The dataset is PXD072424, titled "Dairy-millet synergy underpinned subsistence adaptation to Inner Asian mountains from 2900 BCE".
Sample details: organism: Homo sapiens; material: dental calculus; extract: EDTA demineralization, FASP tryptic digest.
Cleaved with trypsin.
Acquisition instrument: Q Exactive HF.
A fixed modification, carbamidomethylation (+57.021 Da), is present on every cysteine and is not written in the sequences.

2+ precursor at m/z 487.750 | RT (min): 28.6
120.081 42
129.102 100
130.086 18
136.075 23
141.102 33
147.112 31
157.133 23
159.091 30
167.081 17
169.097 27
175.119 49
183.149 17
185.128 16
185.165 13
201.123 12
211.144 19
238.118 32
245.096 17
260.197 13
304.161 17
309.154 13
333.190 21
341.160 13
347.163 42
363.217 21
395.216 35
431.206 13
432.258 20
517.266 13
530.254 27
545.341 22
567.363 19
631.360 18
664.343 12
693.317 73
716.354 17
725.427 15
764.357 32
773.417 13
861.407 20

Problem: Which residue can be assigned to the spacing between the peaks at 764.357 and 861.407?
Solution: For a gap of 97.050, the match is proline (P), with residue mass 97.053.

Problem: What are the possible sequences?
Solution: LPAPYQ[Deamidated]ER [0.95]

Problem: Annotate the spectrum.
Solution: 136.075 is Y immonium; 175.119 is y1+; 183.149 is a2+; 211.144 is b2+; 304.161 is y2+; 347.163 is y5++; 431.206 is y7++; 693.317 is y5+; 764.357 is y6+; 861.407 is y7+

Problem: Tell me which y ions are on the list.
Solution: y1, y2, y5, y6 and y7.

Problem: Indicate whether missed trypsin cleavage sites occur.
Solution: Zero missed sites.